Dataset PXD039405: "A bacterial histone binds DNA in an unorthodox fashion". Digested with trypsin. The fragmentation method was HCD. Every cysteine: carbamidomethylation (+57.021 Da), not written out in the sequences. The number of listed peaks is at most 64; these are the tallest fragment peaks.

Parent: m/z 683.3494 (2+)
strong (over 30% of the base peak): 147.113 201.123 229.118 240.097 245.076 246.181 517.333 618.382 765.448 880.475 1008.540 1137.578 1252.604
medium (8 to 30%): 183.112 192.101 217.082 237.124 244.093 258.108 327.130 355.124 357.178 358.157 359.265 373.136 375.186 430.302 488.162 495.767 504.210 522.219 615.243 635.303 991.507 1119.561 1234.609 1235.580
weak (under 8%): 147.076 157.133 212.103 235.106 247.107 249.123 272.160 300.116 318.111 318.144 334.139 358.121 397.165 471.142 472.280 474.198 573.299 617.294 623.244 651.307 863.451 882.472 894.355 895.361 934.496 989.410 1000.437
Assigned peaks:
y1+	147.113
a2+	201.123
internal-DE-CO	217.082
b2+	229.118
internal-EQ-H2O	240.097
internal-QD	244.093
internal-DE	245.076
y2+	246.181
internal-FT	249.123
internal-EQ	258.108
internal-SAL	272.160
internal-DEQ-H2O	355.124
b3+	358.157
y3+	359.265
internal-DEQ	373.136
y4+	430.302
internal-DEQD	488.162
y9-H2O++	495.767
y5+	517.333
y6+	618.382
y7+	765.448
y8-NH3+	863.451
y8+	880.475
y9-NH3+	991.507
y9+	1008.540
y10-H2O+	1119.561
y10+	1137.578
y11-NH3+	1235.580
y11+	1252.604
Assignment: IDEQDFTSALVK
Confidence in the match: very strong, 99%
Other possibilities: -
Mods: none | Calculated monoisotopic mass: 1364.6824 Da | Precursor error: +1.4 ppm | Backbone bonds with an ion: 11 of 11 | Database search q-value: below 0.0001 | Observed mass: 1364.684 Da